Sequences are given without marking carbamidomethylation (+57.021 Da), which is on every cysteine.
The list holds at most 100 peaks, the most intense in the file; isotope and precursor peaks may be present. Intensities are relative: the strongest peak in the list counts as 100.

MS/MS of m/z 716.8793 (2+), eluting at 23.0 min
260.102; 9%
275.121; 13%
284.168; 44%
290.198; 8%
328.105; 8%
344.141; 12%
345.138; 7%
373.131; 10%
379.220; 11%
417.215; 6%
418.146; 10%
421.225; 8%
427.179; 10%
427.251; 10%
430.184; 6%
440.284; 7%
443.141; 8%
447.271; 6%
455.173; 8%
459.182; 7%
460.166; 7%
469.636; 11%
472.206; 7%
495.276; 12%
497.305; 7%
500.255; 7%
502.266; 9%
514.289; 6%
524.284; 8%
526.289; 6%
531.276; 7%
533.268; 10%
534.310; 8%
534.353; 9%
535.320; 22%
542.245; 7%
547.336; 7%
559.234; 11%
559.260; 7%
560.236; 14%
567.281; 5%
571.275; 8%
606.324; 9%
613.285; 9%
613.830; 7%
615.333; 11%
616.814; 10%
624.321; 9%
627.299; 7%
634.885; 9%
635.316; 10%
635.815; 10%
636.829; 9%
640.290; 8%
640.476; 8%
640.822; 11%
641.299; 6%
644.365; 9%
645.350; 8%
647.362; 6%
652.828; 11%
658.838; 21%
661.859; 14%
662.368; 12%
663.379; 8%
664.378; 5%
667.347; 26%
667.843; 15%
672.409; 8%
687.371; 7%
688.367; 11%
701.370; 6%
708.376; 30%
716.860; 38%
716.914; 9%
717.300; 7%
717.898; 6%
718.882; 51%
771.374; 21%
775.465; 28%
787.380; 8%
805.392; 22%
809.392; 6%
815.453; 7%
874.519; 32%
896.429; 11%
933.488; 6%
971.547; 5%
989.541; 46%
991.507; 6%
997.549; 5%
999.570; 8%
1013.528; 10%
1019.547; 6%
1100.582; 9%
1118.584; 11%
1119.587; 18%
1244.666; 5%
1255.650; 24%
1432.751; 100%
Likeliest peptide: VSQEDVLQLHHK
Match confidence: 99%
PTMs: none
Molecular formula: C62H101N19O20
Backbone bonds with an ion: 9 of 11
Peak labels: 284.17 is y(2), 421.23 is y(3), 534.31 is y(4), 775.47 is y(6), 874.52 is y(7), 989.54 is y(8), 495.28 is y(8)^2+, 1118.58 is y(9), 667.35 is y(11)^2+, 559.23 is b(5), 771.37 is b(7), 645.35 is y(5)-NH3, 971.55 is y(8)-H2O, 1100.58 is y(9)-H2O, 658.84 is y(11)-NH3^2+, 427.18 is b(4)-NH3, 640.29 is b(6)-H2O, 635.32 is b(11)-NH3^2+, 708.38 is prec-NH3^2+, 1432.75 is prec, 344.14 is EDV internal, 345.14 is SQE internal, 373.13 is QED internal, 460.17 is SQED internal, 635.82 is b(11)-NH3^2+ 13C, 667.84 is y(11)^2+ 13C

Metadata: The protease here was trypsin. The instrument used was timsTOF Pro.